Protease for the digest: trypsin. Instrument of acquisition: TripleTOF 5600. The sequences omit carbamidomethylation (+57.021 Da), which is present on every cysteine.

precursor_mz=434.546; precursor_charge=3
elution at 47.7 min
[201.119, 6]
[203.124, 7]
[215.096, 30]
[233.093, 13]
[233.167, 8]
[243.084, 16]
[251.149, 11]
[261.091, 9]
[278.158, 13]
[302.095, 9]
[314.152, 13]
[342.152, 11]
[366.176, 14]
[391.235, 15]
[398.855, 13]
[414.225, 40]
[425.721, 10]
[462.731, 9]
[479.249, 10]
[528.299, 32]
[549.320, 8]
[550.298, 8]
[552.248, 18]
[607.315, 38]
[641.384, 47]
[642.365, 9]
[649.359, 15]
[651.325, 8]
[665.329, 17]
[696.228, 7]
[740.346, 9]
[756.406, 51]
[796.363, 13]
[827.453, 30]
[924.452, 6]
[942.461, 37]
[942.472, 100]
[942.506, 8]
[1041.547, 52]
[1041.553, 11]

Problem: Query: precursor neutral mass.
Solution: A neutral mass of 1300.616 Da follows from (m/z − 1.00728) × 3.

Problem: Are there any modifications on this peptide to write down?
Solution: No reportable modification.

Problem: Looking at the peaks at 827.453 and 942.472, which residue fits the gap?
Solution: The two peaks differ by 115.019; this matches aspartate (D), residue mass 115.027.

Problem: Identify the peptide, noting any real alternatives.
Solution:
- EMVDADIHLMK	confident

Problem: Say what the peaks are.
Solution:
233.093,a2
243.084,b2-H2O
251.149,int IH
261.091,b2
278.158,y2
342.152,b3-H2O
366.176,int DIH
391.235,y3
414.225,y7++
462.731,y8-H2O++
528.299,y4
641.384,y5
756.406,y6
827.453,y7
924.452,y8-H2O
942.472,y8
1041.547,y9

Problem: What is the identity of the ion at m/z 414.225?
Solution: The ion y7++ accounts for m/z 414.225: the last 7 residues (ADIHLMK), charge 2+.